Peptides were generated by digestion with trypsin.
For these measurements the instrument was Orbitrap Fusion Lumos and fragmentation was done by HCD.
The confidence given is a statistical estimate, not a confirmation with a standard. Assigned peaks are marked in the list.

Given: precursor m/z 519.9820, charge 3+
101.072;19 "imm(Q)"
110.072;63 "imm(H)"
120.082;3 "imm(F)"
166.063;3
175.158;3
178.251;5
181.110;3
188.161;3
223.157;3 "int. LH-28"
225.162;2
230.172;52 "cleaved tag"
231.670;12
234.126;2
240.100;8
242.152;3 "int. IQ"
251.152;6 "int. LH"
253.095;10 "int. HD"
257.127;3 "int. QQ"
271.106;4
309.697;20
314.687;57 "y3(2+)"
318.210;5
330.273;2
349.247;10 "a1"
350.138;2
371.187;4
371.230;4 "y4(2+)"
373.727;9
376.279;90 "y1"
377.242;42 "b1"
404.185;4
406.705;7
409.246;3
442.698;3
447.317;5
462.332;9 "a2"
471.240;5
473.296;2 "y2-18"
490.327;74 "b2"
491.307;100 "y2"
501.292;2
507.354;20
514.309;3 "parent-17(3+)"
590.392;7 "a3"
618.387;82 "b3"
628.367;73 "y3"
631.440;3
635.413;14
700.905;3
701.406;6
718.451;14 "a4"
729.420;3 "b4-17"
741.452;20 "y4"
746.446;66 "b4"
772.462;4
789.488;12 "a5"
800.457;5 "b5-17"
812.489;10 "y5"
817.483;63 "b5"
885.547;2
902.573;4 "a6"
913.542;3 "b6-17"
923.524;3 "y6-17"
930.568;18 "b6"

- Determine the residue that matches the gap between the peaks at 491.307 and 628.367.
  The peaks are 137.060 apart, matching histidine (H) with residue mass 137.059.

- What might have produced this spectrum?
  (tmt)-FIQQALHDK(tmt)
Estimated probability: 99%

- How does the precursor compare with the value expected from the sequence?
  The computed m/z is 519.9766; the error is therefore +10.3 ppm.

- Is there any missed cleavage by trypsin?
  No, none.

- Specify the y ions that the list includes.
  y1, y2, y3, y4 and y5.